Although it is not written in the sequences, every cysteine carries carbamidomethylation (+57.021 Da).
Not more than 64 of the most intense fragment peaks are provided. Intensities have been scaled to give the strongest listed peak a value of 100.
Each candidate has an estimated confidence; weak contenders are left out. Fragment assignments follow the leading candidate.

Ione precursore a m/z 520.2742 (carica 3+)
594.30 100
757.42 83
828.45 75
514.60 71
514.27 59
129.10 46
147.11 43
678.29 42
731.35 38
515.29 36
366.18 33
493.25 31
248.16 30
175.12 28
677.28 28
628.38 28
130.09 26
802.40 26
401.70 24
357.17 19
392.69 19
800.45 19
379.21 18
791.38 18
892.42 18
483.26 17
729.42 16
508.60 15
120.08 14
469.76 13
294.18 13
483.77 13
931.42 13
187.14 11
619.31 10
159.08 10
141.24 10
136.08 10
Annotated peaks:
m/z 175.12: y1
m/z 379.21: y3
m/z 493.25: y4
m/z 594.30: y5
m/z 731.35: y6
m/z 366.18: y6++
m/z 802.40: y7
m/z 401.70: y7++
m/z 515.29: b5
m/z 628.38: b6
m/z 757.42: b7
m/z 828.45: b8
m/z 483.26: b9++
m/z 619.31: b12++
m/z 357.17: y6-H2O++
m/z 392.69: y7-H2O++
m/z 729.42: a7
m/z 800.45: a8
m/z 514.27: p-H2O+++
m/z 514.60: p-NH3+++
m/z 159.08: TG internal
m/z 120.08: F immonium
First choice: RITGSLEAHTNGFR - 99%
Monoisotopic mass: 1557.8012 Da | Precursor mass error: -0.3 ppm | Intensity explained: 69% | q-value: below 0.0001 | From protein: FACT complex subunit spt-16 (spt-16, Q9N5R9) | Taxon: Caenorhabditis elegans | Stretches of unproven order: R1-S5

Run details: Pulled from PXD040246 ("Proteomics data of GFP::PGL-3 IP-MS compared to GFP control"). Biological source: Caenorhabditis elegans. Sample details: material: embryos; treatment: heat stress (26 °C); extract: GFP-Trap immunoprecipitation. Cleavage enzyme: trypsin. MS2 spectra: HCD, acquired on Orbitrap Exploris 480.